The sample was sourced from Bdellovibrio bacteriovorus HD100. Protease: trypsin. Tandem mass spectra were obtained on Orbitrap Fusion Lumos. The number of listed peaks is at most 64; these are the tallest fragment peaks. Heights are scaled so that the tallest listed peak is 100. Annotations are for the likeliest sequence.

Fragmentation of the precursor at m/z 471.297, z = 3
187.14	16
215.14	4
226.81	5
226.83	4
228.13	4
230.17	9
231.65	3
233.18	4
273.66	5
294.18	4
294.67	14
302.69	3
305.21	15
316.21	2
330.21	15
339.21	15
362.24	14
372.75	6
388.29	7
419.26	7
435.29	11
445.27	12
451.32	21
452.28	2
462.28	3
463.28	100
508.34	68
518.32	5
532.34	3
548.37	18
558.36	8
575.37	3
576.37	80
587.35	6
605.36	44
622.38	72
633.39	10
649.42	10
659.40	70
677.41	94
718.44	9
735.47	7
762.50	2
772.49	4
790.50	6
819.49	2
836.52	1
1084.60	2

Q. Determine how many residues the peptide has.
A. 8 residues in total.

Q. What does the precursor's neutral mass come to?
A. Take the m/z, subtract 1.00728, multiply what remains by 3, and you get 1410.869 Da.

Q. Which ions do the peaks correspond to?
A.
y_1 +K[+304.2071]	451.32
y_2 +G	508.34
y_3 +N	622.38
y_4 +I	735.47
y_5 +T	836.52
b_1 +[+304.2071]-G	362.24
b_2 +T	463.28
b_3 +I	576.37
b_4 +T	677.41
b_5 +I	790.50
y_3-NH3	605.36
y_4-NH3	718.44
y_5-NH3	819.49
b_2-H2O	445.27
b_3-H2O	558.36
b_4-H2O	659.40
b_5-H2O	772.49
a_2	435.29
a_3	548.37
a_4	649.42
a_5	762.50
TI-CO internal	187.14
TI internal	215.14
IN internal	228.13
whole tag	305.21

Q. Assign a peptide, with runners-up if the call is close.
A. [+304.2071]-GTITINGK[+304.2071]
P(correct): 0.99

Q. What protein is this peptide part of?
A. Small ribosomal subunit protein uS9 (rpsI, Q6MQH4), residues 28 to 35.

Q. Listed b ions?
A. b1, b2, b3, b4 and b5.